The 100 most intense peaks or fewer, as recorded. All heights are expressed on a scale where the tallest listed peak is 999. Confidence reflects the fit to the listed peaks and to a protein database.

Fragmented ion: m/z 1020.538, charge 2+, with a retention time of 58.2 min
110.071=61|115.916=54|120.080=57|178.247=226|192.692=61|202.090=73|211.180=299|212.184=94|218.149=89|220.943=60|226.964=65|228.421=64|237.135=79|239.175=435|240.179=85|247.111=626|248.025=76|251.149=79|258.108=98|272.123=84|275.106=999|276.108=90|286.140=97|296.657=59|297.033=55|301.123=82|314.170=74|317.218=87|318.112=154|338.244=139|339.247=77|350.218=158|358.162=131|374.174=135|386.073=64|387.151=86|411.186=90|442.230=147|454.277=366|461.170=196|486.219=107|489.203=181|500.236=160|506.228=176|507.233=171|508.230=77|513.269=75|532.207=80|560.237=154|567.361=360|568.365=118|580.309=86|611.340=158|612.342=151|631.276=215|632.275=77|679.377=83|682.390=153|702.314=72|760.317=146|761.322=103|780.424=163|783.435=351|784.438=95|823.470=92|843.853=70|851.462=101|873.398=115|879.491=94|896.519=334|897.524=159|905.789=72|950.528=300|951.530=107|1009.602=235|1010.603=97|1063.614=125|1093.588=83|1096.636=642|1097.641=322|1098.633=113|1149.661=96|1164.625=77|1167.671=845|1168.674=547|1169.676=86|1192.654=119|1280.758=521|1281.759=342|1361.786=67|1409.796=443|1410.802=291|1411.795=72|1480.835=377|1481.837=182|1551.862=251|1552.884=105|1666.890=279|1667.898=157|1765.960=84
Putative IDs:
  ME[Methyl]VDAAELASLLTDLHVAK | 90%
Theoretical neutral mass: 2039.0609 Da
Intensity explained: 68%
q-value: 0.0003
Protein match: SusE outer membrane protein domain-containing protein (CTI16_01185, A0AAJ3RIB7)
Position in protein: 100-118
Taxon: Prevotella intermedia
Precursor neutral mass: 2039.061 Da
Residues the ladder does not order: M1-E2, A18-K19
Marked peaks: Imm-H = 110.071, y2 = 218.149, HV internal = 237.135, a2 = 247.111, LH internal = 251.149, DAA internal = 258.108, AAE internal = 272.123, b2 = 275.106, b2 isotope = 276.108, VDA internal = 286.140, AEL internal = 314.170, y3 = 317.218, LHV internal = 350.218, E[Methyl]VD internal = 358.162, b3 = 374.174, DAAE internal = 387.151, y4 = 454.277, b4 = 489.203, b5 = 560.237, y5 = 567.361, y5 isotope = 568.365, b6 = 631.276, b6 isotope = 632.275, y6 = 682.390, b7 = 760.317, b7 isotope = 761.322, y7 = 783.435, y7 isotope = 784.438, b8 = 873.398, y8-17 = 879.491, y8 = 896.519, y8 isotope = 897.524, y9 = 1009.602, y9 isotope = 1010.603, y10 = 1096.636, y10 isotope = 1097.641, y11-18 = 1149.661, y11 = 1167.671, y11 isotope = 1168.674, y11 2nd isotope = 1169.676, y12 = 1280.758, y12 isotope = 1281.759, y13 = 1409.796, y13 isotope = 1410.802, y13 2nd isotope = 1411.795, y14 = 1480.835, y14 isotope = 1481.837, y15 = 1551.862, y16 = 1666.890, y16 isotope = 1667.898, y17 = 1765.960

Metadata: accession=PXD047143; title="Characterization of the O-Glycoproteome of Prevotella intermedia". The sample originates from Prevotella intermedia ATCC 25611 = DSM 20706. Prevotella intermedia was fractionated into membrane, soluble, detergent-extracted inner membrane and outer membrane vesicle samples to characterise its O-glycoproteome. Some membrane and vesicle samples were partially deglycosylated with trifluoromethanesulfonic acid. Proteins were separated by SDS-PAGE into 12 gel segments, digested and analysed by LC-MS/MS. Digestion protease: trypsin. Instrument used: Orbitrap Fusion Lumos.